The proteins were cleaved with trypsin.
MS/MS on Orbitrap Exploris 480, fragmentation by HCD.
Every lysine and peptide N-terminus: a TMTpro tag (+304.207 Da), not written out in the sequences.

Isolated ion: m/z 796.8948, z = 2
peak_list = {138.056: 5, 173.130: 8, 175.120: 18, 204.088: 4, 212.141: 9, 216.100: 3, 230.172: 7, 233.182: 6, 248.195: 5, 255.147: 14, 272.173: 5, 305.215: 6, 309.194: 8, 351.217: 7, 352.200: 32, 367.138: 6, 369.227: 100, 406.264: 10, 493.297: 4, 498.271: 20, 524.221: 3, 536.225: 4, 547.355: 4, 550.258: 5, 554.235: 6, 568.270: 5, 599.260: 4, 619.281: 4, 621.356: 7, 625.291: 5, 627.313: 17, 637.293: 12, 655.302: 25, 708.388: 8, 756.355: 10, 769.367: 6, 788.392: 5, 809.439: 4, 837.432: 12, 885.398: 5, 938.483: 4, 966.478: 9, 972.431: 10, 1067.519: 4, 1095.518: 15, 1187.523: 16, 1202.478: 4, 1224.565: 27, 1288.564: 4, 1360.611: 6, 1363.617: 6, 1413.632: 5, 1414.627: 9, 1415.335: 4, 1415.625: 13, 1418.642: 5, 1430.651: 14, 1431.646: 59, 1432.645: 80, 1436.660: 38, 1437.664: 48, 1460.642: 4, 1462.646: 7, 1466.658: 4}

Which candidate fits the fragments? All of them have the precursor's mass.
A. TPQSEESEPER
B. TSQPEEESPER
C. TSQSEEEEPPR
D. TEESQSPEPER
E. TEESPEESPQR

It's C: TSQSEEEEPPR.

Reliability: 99%
Peak assignments:
ion	m/z
y3+	369.227
y3-NH3+	352.200
b8+	1224.565
y4+	498.271
y1+	175.120
y5+	627.313
y10+	1187.523
b7+	1095.518
y2-NH3+	255.147
b5+	837.432
y6+	756.355
b1+	406.264
y8+	972.431
b6+	966.478
b4+	708.388
y3-H2O+	351.217
b3+	621.356
tag ion	305.215
y7+	885.398
y2+	272.173
b2+	493.297
a7+	1067.519
a6+	938.483
a5+	809.439
int SQ	216.100